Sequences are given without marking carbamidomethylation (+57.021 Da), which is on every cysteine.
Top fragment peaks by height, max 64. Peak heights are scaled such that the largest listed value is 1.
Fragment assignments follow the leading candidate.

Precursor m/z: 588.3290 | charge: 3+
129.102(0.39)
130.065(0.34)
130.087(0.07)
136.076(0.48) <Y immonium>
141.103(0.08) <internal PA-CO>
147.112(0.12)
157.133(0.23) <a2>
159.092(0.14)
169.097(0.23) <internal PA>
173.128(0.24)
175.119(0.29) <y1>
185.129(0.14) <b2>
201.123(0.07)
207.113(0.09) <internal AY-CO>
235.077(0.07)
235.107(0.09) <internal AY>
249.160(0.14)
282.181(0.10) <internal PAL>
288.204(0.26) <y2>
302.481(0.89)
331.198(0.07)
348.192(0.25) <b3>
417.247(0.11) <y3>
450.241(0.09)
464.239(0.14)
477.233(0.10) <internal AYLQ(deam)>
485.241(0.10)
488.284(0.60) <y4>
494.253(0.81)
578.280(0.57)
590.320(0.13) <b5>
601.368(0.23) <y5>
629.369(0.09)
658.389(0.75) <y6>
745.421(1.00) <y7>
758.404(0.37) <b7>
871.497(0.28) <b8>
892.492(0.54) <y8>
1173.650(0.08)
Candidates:
#1 LAYLQ(deam)PALFSGLAELR [0.98]
Chemical formula: C83H131N19O23 | Calculated mass: 1761.9665 Da | Error: -0.8 ppm | Explained intensity: 59% | Cleavages seen: 12 of 15 | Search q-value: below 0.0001 | From protein: Insulin-like growth factor-binding protein complex acid labile subunit (IGFALS, P35858) | Residues: 206-221 | Organism: Homo sapiens | Measured neutral mass: 1761.965 Da | Residues whose order the peaks leave open: L1-A2, L4-Q5, P6-A7

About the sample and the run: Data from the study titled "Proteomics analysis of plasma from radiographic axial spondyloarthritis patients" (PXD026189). organism=Homo sapiens. Conditions of this sample: material: depleted plasma; time: baseline; treatment: none (pre-treatment); clinical group: axial spondyloarthritis, non-responder. Cleaved with trypsin. Data acquired on Q Exactive HF.